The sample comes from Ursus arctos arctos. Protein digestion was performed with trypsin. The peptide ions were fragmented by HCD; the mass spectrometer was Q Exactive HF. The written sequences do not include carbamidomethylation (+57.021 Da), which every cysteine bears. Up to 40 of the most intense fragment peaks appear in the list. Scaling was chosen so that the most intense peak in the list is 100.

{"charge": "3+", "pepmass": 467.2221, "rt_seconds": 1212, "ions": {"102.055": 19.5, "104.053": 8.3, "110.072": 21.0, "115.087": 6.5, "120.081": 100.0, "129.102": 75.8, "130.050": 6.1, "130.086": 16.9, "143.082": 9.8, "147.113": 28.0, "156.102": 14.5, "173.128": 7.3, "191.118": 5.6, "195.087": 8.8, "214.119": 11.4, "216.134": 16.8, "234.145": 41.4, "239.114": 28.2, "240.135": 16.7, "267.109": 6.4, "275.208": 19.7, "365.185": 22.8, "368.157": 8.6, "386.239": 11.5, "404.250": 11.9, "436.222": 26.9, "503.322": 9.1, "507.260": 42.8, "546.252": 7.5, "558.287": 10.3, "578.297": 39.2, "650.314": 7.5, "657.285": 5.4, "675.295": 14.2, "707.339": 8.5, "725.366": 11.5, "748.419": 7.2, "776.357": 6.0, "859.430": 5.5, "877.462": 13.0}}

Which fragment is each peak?
120.08 = immonium F, 129.10 = y1-H2O, 507.26 = y5, 234.15 = y2, 578.30 = y6, 147.11 = y1, 436.22 = y4, 365.19 = y3, 102.06 = immonium E, 130.09 = y1-NH3, 216.13 = b2, 675.30 = b6, 725.37 = y7, 214.12 = internal AAA, 143.08 = internal AA, 104.05 = immonium M, 546.25 = b5, 115.09 = internal AA-CO, 657.29 = b6-H2O

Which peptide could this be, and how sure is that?
1. SKNSEEFAAAMSK 99%

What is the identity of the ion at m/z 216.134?
m/z: 216.134 | Ion: b2 | Description: the first 2 residues (SK), charge 1+

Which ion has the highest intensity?
The ion immonium F gives the peak at m/z 120.081; it corresponds to the immonium ion of phenylalanine.

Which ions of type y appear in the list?
y1, y2, y3, y4, y5, y6 and y7.

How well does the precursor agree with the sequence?
The error is -0.3 ppm relative to the theoretical m/z of 467.2223.